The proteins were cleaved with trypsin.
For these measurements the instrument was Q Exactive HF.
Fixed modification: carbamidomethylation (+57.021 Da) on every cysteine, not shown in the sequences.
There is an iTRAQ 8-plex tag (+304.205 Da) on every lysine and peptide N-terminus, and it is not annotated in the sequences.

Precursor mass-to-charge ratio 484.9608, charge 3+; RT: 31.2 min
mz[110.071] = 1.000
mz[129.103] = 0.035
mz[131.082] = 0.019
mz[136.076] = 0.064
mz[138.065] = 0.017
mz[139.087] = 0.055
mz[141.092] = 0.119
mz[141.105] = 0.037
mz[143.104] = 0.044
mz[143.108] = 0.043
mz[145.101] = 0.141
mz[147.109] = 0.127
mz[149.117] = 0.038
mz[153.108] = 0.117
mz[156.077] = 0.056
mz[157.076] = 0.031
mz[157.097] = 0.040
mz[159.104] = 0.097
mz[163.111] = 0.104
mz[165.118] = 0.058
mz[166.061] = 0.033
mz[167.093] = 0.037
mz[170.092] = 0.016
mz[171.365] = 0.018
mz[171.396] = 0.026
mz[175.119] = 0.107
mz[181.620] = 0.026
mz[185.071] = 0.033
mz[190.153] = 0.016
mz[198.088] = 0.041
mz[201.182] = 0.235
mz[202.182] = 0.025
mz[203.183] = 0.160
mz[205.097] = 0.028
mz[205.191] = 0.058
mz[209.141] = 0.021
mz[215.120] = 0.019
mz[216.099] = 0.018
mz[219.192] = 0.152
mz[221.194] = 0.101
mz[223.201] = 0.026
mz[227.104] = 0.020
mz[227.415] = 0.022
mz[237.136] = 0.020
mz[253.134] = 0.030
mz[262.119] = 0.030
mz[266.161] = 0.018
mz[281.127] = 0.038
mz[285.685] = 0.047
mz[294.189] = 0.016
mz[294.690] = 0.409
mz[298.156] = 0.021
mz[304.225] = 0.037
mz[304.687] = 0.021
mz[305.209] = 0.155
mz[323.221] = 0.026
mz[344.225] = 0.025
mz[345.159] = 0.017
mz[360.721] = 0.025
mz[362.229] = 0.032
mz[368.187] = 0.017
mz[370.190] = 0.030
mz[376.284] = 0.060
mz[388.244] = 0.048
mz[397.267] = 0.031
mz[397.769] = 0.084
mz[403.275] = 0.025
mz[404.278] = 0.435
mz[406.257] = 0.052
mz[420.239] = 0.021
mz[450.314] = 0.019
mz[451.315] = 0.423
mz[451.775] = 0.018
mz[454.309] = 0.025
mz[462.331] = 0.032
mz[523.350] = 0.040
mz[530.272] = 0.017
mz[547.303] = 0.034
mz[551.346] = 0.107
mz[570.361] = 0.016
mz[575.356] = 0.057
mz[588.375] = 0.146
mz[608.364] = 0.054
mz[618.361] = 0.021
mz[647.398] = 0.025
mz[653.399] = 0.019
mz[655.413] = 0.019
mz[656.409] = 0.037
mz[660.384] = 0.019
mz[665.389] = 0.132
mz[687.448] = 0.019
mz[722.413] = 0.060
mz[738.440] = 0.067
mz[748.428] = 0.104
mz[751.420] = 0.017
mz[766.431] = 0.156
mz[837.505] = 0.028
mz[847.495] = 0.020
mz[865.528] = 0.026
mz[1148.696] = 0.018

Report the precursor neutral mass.
Computed: 1451.861 Da. Method: (m/z − 1.00728) × 3.

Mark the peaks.
y(1) 451.315
y(2) 588.375
y(2)^2 294.690
y(3) 687.448
y(3)^2 344.225
y(6)^2 451.775
b(1) 404.278
b(2) 551.346
b(3) 608.364
b(4) 665.389
b(5) 766.431
y(2)-H2O 570.361
b(5)-H2O 748.428
b(6)-H2O 847.495
a(1) 376.284
a(2) 523.350
a(5) 738.440
int FG 205.097
int FGG 262.119
immonium H 110.071
tag ion 305.209

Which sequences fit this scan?
  VFGGTVHK	99%

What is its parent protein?
GMP synthase (glutamine-hydrolyzing) (A0A8C2NHZ3), residues 137 to 144; it is shared, with other genes numbering 4.

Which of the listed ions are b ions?
b1, b2, b3, b4 and b5.